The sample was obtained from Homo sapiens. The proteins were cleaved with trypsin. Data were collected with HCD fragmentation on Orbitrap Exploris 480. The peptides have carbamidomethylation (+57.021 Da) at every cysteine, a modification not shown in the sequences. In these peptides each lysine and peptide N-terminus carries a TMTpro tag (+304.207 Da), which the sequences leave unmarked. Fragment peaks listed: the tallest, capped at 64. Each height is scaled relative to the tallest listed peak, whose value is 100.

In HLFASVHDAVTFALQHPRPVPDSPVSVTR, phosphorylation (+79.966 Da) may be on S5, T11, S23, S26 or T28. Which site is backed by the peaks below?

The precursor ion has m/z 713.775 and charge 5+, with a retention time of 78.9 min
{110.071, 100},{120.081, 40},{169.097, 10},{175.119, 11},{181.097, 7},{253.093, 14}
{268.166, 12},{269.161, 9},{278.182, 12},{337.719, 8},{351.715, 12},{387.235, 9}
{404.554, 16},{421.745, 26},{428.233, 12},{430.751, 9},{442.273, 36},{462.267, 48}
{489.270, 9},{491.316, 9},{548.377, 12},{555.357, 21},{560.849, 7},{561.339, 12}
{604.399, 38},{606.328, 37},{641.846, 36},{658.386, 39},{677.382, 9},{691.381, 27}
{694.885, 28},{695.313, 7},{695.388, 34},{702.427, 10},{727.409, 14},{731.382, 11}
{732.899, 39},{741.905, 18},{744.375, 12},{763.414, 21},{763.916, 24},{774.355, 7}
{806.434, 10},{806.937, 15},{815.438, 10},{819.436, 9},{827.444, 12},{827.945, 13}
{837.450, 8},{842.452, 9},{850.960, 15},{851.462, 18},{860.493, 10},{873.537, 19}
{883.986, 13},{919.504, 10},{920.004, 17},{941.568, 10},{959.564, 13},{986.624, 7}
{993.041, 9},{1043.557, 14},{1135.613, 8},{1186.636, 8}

y4 at 462.267, y5 at 561.339 and y6 at 658.386: consistent with S23, not with S26. Placement on S23 fits y4 at 462.267, y5 at 561.339 and y6 at 658.386; placement on T28 does not. Placement on S23 fits b11²⁺ at 741.905, b12²⁺ at 815.438 and b13²⁺ at 850.960; placement on T11 does not. Position of the modification: S23. Written out: HLFASVHDAVTFALQHPRPVPDS(ph)PVSVTR.

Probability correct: 99%
Explained peaks:
110.07  immonium H
462.27  y4
120.08  immonium F
658.39  y6
732.90  b11-H2O²⁺
606.33  b8²⁺
641.85  b9²⁺
442.27  b1
695.39  y13-H3PO4²⁺ M+1
694.89  y13-H3PO4²⁺
691.38  b10²⁺
421.75  b5-H2O²⁺
763.92  y14-H3PO4²⁺ M+1
555.36  b2
763.41  y14-H3PO4²⁺
741.91  b11²⁺
851.46  b13²⁺ M+1
920.00  y17-H3PO4²⁺ M+1
404.55  b8³⁺
850.96  b13²⁺
806.94  b12-H2O²⁺ M+1
1043.56  y19-H3PO4²⁺
727.41  y7-H3PO4
253.09  int HD
827.95  y15-H3PO4²⁺ M+1
959.56  b6
883.99  y16-H3PO4²⁺
351.72  b3²⁺
561.34  y5
278.18  b2²⁺
827.44  y15-H3PO4²⁺
428.23  b9³⁺
175.12  y1
815.44  b12²⁺
702.43  b3
919.50  y17-H3PO4²⁺
806.43  b12-H2O²⁺
860.49  b5
993.04  y18-H3PO4²⁺
387.24  b4²⁺
430.75  b5²⁺
1135.61  y11-H3PO4